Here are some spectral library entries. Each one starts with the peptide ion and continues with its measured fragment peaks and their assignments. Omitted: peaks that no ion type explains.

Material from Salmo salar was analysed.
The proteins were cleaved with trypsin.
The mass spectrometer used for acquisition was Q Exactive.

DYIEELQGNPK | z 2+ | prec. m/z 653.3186
215.139 97 internal IE-CO
226.155 73 y2-H2O
243.133 117 internal IE
244.165 359 y2
251.102 999 a2
279.097 482 b2
341.180 51 y3-NH3
358.207 82 y3
372.176 89 internal IEE
392.181 69 b3
415.229 216 y4
521.223 30 b4
526.263 110 y5-NH3
543.289 135 y5
650.268 10 b5
656.371 209 y6
767.403 36 y7-H2O
785.413 258 y7
896.444 71 y8-H2O
914.456 458 y8
1027.542 148 y9
Confidence: 0.99

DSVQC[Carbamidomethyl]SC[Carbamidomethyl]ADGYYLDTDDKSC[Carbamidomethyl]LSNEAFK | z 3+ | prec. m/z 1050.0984
175.071 97 a2
203.065 398 b2
228.134 390 internal VQ
284.123 999 b3-H2O
294.181 328 y2
302.134 278 b3
336.118 136 internal DGY
347.101 249 internal C[Carbamidomethyl]AD
365.219 152 y3
384.152 122 internal GYY
590.217 123 b5
608.306 114 y5
695.335 408 y6
757.846 114 y13 2+
808.426 126 y7
815.348 143 y14 2+
871.901 110 y15 2+
953.423 323 y16 2+
968.451 120 y8
1055.492 459 y9
1063.483 548 y18 2+
1120.978 240 y19 2+
1156.506 257 y20 2+
1183.569 246 y10
1236.498 135 y21 2+
1280.032 313 y22 2+
1298.592 306 y11
1413.632 144 y12
1514.691 417 y13
1629.703 264 y14
1630.707 321 y14 isotope
1742.772 144 y15
Confidence: 0.99